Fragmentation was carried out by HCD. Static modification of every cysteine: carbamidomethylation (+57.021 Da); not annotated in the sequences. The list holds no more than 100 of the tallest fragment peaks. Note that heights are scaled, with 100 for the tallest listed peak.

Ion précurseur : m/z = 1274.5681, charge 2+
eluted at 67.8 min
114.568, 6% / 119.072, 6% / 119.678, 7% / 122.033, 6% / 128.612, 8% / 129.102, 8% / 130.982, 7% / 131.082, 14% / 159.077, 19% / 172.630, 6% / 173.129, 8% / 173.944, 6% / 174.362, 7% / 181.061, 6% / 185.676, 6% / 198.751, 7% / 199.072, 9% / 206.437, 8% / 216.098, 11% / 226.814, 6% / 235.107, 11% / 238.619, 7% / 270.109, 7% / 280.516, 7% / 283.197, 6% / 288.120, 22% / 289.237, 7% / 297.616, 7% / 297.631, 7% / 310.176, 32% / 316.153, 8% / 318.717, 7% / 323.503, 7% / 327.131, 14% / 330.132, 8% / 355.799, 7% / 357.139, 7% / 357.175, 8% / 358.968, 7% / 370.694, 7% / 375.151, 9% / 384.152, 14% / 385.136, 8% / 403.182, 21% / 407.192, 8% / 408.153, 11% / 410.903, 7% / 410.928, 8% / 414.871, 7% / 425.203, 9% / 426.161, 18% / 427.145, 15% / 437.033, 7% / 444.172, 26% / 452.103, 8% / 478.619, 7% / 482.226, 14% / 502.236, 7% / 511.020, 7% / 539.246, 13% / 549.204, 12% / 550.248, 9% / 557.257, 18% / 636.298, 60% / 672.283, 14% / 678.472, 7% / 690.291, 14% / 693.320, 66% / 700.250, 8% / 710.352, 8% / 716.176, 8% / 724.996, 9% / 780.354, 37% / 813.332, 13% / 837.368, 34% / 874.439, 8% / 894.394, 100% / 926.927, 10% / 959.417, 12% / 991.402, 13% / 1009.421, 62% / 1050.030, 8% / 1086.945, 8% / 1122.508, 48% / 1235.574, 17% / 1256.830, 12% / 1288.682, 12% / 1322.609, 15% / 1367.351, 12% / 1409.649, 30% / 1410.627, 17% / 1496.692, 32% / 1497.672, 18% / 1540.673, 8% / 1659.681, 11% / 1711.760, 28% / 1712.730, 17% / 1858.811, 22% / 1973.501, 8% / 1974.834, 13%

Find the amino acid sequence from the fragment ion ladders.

The precursor appears at m/z 1274.5681 with charge 2+; its neutral mass is 2547.122 Da.

y series, read from the C-terminus, starting from water plus a proton (19.018):
y2 310.176: +291.158 = maybe K + Y; order not shown
y3 425.203: +115.027 = D
y4 482.226: +57.023 = G
y5 539.246: +57.020 = G
y6 636.298: +97.052 = P
y7 693.320: +57.022 = G
y8 780.354: +87.034 = S
y? 894.394: +114.040 = tentatively N, or G + G
y? 1009.421: +115.027 = tentatively D
y? 1122.508: +113.087 = L/I
y? 1235.574: +113.066 = L/I
y? 1322.609: +87.035 = S
y? 1409.649: +87.040 = S
y? 1496.692: +87.043 = S
From the last y ion to the intact peptide (MH+): 1051.44 = a gap, left open

b fragments, read from the N-terminus, starting with one proton (1.007):
b2 159.077: +158.070 = maybe A + S, or G + T; order not shown
b3 288.120: +129.043 = E
b4 375.151: +87.031 = S
b? 690.291: +315.140 = maybe E + W; order not shown
b? 837.368: +147.077 = F
b? 1711.760: +874.392 = a gap, left open

b 837.368 plus y 1496.692 differs from the neutral mass plus two protons by 215.08 = maybe N + T, or Q + S; order not shown
b 1711.760 plus y 894.394 differs from the neutral mass plus two protons by 57.02 = G
b 1711.760 plus y 780.354 differs from the neutral mass plus two protons by 57.02 = G

Result: <158.070>ES<315.140>F<215.08>SSSLL<115.027>GGSGPGGD<291.158>, incomplete where a mass is shown. L stands for leucine or isoleucine, which have the same mass.

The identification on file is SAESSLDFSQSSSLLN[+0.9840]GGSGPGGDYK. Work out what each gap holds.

SA accounts for the 158.070 gap (calc. 158.069).
SLD accounts for the 315.140 gap (calc. 315.143).
SQ accounts for the 215.08 gap (calc. 215.091).
N[+0.9840] accounts for the 115.027 gap (calc. 115.027).
YK accounts for the 291.158 gap (calc. 291.158).
Total: 2547.125 Da calculated, 2547.122 Da from the precursor.

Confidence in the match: very strong, 99%
What each peak is:
- y1-H2O, 129.102
- a2, 131.082
- b2, 159.077
- int(SQ), 216.098
- int(FS), 235.107
- b3-H2O, 270.109
- b3, 288.120
- y2, 310.176
- int(SLD), 316.153
- int(PGGD), 327.131
- b4-H2O, 357.139
- b4, 375.151
- int(SSLD), 403.182
- y3-H2O, 407.192
- y3, 425.203
- b5-H2O, 444.172
- y4, 482.226
- y5, 539.246
- b6-H2O, 557.257
- y6, 636.298
- b7-H2O, 672.283
- b7, 690.291
- y7, 693.320
- y8, 780.354
- b8, 837.368
- y10, 894.394
- y11-H2O, 991.402
- y11, 1009.421
- y12, 1122.508
- y13, 1235.574
- y14, 1322.609
- y15, 1409.649
- y16, 1496.692
- b17, 1711.760
- y19, 1858.811